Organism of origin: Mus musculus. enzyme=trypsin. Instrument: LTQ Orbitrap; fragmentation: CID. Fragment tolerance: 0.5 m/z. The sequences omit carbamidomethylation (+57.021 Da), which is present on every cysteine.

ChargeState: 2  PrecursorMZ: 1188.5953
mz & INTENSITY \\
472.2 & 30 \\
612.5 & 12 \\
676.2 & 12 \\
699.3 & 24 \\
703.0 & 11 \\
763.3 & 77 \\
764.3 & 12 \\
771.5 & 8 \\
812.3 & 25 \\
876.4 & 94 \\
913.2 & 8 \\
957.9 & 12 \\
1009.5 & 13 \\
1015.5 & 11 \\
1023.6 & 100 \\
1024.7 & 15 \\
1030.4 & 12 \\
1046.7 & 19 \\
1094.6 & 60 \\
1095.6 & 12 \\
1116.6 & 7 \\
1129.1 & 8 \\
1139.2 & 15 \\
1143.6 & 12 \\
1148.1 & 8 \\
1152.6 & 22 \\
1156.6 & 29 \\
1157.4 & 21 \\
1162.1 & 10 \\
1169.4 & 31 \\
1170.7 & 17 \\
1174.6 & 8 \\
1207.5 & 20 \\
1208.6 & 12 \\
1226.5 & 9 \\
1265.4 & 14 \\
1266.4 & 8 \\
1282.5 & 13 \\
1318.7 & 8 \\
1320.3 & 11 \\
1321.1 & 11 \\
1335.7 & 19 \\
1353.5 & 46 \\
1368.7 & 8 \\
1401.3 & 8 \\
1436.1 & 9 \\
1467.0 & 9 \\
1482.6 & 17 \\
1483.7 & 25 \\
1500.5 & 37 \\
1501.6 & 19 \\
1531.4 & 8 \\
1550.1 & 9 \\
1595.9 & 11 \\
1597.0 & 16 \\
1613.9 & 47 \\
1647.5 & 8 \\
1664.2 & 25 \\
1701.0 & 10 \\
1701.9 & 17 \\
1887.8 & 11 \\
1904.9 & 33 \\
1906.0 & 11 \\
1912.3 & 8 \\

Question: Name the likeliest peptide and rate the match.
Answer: NAVLDEANNDILAFLSGM[+15.9949]PVTR, 0.99

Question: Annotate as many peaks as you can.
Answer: {"y9": 1023.6, "y8": 876.4, "y7": 763.3, "y10": 1094.6, "b15": 1613.9, "b13": 1353.5, "b14": 1500.5, "b18": 1904.9, "b11": 1169.4, "y4": 472.2, "b14-NH3": 1483.7, "b11-NH3": 1152.6, "y11": 1207.5, "y19^2": 1046.7, "b13-H2O": 1335.7, "b14 13C": 1501.6, "b14-H2O": 1482.6, "y9 13C": 1024.7, "b12": 1282.5, "y7 13C": 764.3, "y6": 676.2, "y11 13C": 1208.6, "y10 13C": 1095.6, "b15-H2O": 1595.9, "b18 13C": 1906.0, "b18-NH3": 1887.8, "b16": 1701.0}

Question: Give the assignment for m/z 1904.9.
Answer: The ion observed at m/z 1904.9 is b18. It represents the first 18 residues (NAVLDEANNDILAFLSGM), charge 1+.